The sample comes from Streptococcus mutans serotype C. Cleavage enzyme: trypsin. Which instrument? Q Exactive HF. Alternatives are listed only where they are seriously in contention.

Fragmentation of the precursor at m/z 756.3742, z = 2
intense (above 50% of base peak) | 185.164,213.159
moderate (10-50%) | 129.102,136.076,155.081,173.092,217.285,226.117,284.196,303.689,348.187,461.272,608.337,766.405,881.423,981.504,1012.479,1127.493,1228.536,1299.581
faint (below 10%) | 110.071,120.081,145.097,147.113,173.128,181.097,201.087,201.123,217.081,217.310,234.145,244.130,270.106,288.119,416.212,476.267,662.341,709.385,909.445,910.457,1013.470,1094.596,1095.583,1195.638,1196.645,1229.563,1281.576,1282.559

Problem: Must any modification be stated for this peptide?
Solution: The answer is no.

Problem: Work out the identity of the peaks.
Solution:
- y1+, 147.113
- y2+, 234.145
- y3+, 348.187
- y4+, 461.272
- y5+, 608.337
- y6+, 709.385
- y7+, 766.405
- y8+, 881.423
- y9+, 1012.479
- y10+, 1127.493
- y11+, 1228.536
- y12+, 1299.581
- b2+, 213.159
- b3+, 284.196
- y1-H2O+, 129.102
- y12-H2O+, 1281.576
- y12-NH3+, 1282.559
- a2+, 185.164
- internal-AT-CO, 145.097
- internal-AT-H2O, 155.081
- internal-AT, 173.092
- internal-TD, 217.081
- internal-ATD-H2O, 270.106
- internal-ATD, 288.119
- immonium F, 120.081

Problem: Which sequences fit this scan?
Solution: VIATDMDGTFLNSK
Certainty: confident
Not ruled out: -

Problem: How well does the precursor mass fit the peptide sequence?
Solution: Calculated m/z: 756.3741; error: +0.1 ppm.